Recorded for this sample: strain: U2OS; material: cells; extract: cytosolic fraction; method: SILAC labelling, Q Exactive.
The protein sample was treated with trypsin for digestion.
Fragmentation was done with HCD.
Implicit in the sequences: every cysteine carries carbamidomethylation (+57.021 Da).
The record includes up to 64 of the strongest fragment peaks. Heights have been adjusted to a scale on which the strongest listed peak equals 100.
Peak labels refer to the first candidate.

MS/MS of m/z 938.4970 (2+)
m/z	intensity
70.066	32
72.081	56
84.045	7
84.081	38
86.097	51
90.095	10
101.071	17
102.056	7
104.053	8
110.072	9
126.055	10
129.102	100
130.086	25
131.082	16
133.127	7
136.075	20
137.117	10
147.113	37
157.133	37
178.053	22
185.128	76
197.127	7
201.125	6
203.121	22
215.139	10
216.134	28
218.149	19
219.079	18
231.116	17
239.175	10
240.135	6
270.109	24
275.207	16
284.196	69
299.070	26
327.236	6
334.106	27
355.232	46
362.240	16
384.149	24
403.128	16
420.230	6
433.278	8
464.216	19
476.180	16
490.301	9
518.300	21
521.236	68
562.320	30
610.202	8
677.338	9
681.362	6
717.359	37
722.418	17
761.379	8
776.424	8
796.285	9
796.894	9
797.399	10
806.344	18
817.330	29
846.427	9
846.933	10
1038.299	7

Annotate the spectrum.
147.113 → y1
275.207 → y2
362.240 → y3
433.278 → y4
562.320 → y5
677.338 → y6
776.424 → y7
761.379 → y12^2
796.894 → y13^2
846.427 → y14^2
185.128 → b2
284.196 → b3
355.232 → b4
518.300 → b5
681.362 → b6
129.102 → y1-18
130.086 → y1-17
157.133 → a2
327.236 → a4
490.301 → a5
216.134 → int(SK)
72.081 → imm(V)
84.045 → imm(E-18)
84.081 → imm(K-17)
86.097 → imm(L/I)
101.071 → imm(Q)
102.056 → imm(E)
136.075 → imm(Y)
797.399 → y13^2 iso1
846.933 → y14^2 iso1

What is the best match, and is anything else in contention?
* ALVAYYQKYVDEASKK - 0.99

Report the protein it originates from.
Small ribosomal subunit protein uS9 (RPS16, P62249), residues 91 to 106.

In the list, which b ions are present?
b2, b3, b4, b5 and b6.

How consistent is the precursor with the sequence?
By calculation the m/z is 938.4962, which means an error of +0.9 ppm.

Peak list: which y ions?
y1, y2, y3, y4, y5, y6, y7, y12, y13 and y14.